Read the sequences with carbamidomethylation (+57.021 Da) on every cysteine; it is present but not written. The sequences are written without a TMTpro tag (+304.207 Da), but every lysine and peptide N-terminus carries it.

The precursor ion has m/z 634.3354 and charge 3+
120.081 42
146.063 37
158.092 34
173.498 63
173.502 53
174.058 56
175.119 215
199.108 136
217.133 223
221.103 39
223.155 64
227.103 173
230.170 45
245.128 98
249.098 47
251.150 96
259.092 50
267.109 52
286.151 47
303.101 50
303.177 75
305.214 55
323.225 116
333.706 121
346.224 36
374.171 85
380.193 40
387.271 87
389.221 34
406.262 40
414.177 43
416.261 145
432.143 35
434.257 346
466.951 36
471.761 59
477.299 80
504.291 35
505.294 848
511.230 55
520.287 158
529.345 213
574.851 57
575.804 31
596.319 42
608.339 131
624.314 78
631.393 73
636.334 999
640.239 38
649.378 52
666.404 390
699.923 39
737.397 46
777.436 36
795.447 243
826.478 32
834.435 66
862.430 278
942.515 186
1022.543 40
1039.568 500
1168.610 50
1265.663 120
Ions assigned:
F immonium: 120.08
y1-17: 158.09
y1: 175.12
int PE-28: 199.11
int PF-28: 217.13
int HL-28: 223.16
int PE: 227.10
int PF: 245.13
int EH-18: 249.10
int HL: 251.15
int EH: 267.11
y2-17: 286.15
y2: 303.18
whole tag: 305.21
y5^2+: 333.71
int EPF: 374.17
int EHL: 380.19
y6-18^2+: 389.22
a1: 406.26
int FEH: 414.18
y3: 416.26
b1: 434.26
y7^2+: 471.76
a2: 477.30
b2: 505.29
int PFEH: 511.23
y8^2+: 520.29
y4: 529.35
y9-18^2+: 575.80
a3: 608.34
int PFEHL: 624.31
b3: 636.33
y5-17: 649.38
y5: 666.40
int PFEHLL: 737.40
y6-18: 777.44
y6: 795.45
a5: 834.44
b5: 862.43
y7: 942.52
y8-17: 1022.54
y8: 1039.57
y9: 1168.61
y10: 1265.66
Candidate sequences:
- EAMPEPFEHLLQR, probability 99%
Formula: C79[13C]7H134N20[15N]2O24S | Explained intensity: 87% | Taxon: Rattus norvegicus | Precursor neutral mass: 1899.984 Da

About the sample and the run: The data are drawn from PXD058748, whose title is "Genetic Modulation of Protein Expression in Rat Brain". This sample is of Rattus norvegicus origin. Conditions of this sample: material: whole brain. The peptides result from digestion with trypsin. MS/MS on Orbitrap Fusion, fragmentation by HCD.